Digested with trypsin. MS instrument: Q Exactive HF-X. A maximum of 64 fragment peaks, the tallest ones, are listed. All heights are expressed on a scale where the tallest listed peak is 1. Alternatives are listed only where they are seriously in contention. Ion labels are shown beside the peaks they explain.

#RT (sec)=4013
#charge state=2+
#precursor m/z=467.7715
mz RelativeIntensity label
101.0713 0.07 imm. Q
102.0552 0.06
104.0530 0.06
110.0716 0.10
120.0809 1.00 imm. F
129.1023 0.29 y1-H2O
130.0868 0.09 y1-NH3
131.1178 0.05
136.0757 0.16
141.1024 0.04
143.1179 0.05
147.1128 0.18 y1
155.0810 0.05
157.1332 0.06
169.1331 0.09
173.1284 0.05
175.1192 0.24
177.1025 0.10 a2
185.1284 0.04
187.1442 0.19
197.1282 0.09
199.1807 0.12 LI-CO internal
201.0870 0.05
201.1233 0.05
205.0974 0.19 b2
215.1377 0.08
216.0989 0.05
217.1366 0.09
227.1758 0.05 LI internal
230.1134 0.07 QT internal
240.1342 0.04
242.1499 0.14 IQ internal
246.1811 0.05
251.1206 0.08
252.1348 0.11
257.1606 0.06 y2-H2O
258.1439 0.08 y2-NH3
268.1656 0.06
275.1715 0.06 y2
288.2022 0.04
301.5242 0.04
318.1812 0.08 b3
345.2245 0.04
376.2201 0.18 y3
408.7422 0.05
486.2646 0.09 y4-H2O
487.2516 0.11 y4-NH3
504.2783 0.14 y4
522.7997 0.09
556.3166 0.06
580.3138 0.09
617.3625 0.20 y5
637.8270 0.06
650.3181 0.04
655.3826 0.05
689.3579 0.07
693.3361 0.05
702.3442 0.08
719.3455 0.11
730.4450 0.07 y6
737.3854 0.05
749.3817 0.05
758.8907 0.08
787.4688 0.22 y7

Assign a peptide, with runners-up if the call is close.
FGLIQTQK (0.99)

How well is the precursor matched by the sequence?
Since the calculated m/z is 467.7715, the error works out to +0.1 ppm.

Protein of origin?
IST1 homolog (DPMN_050532, A0A9D4CHE0, Dreissena polymorpha), residues 83 to 90; number of other genes with the same peptide: 3.

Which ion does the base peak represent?
m/z 120.0809 is imm. F: the immonium ion of phenylalanine.

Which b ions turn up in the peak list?
b2 and b3.